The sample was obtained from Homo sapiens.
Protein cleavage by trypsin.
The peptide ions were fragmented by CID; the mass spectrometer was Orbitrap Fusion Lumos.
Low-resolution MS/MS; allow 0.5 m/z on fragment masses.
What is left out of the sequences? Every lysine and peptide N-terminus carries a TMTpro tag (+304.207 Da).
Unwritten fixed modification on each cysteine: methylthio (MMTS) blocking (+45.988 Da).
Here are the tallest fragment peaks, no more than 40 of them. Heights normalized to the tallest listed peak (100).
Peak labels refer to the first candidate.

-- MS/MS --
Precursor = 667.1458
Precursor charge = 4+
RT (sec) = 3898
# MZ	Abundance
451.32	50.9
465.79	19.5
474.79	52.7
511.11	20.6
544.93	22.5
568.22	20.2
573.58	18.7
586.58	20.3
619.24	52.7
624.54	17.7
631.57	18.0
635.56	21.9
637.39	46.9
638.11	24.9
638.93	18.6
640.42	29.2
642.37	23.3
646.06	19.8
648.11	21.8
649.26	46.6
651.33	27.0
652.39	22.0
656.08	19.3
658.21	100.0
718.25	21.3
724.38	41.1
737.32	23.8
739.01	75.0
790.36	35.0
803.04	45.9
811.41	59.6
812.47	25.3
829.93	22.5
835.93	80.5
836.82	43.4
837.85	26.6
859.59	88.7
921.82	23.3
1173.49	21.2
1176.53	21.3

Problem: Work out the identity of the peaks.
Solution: 451.32 [y1 +K]; 637.39 [y2 +W]; 724.38 [y3 +S]; 811.41 [y4 +S]; 474.79 [y5 2+ +H]; 739.01 [b8 2+]; 803.04 [b9 2+ +Q]; 859.59 [b10 2+ +L]; 648.11 [b12 3+ +HS]; 812.47 [y4 iso1]

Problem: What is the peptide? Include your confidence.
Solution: KGQVINLDQLHSSWK
Certainty: almost certain

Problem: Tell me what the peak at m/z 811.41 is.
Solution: m/z 811.41 = y4; the last 4 residues (SSWK), charge 1+.

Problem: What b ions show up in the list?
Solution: b8, b9, b10 and b12.